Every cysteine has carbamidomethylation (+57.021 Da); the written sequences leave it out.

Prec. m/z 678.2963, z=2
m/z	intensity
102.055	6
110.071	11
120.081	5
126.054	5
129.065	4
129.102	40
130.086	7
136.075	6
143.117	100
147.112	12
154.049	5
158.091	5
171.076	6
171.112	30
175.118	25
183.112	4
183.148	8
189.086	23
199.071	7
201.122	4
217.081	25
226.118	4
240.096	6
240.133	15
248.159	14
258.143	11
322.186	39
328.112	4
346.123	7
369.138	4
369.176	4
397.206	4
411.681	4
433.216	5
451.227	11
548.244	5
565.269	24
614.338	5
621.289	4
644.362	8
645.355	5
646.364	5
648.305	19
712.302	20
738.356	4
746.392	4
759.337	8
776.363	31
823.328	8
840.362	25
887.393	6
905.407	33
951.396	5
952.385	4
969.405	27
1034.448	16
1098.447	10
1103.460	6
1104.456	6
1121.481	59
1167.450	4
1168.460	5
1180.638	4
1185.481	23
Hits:
  GISEEQM[Oxidation]NEFR, 99%
Modified residues: oxidation on M7
Formula: C55H86N16O22S
Theoretical neutral mass: 1354.5823 Da
Bonds covered: 9 of 10
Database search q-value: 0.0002
Taxon: Mytilus edulis
Neutral mass: 1354.578 Da
Order not shown by the fragments: G1-I2
Peak labels: E immonium (102.055) | F immonium (120.081) | a2 (143.117) | y1-NH3 (158.091) | b2 (171.112) | y1 (175.118) | int(IS-H2O) (183.112) | int(SE-CO) (189.086) | int(SE-H2O) (199.071) | int(IS) (201.122) | int(SE) (217.081) | b3-H2O (240.133) | b3 (258.143) | y2 (322.186) | int(SEE-H2O) (328.112) | int(SEE) (346.123) | b4-H2O (369.176) | y6-H2O^2 (411.681) | y3-H2O (433.216) | y3 (451.227) | y4-NH3 (548.244) | y4 (565.269) | y5-CH4SO (648.305) | y5 (712.302) | y6-CH4SO (776.363) | y6-NH3 (823.328) | y6 (840.362) | y7-CH4SO (905.407) | y7-H2O (951.396) | y7-NH3 (952.385) | y7 (969.405) | y8-CH4SO (1034.448) | y8 (1098.447) | y9-CH4SO (1121.481) | y9-NH3 (1168.460) | y9 (1185.481)

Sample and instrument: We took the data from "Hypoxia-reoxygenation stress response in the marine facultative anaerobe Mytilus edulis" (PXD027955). Sample organism: Mytilus edulis. Conditions of this sample: material: digestive gland mitochondria; extract: phosphoprotein enrichment; treatment: normoxic control. The protease used was trypsin. Data were collected on Q Exactive.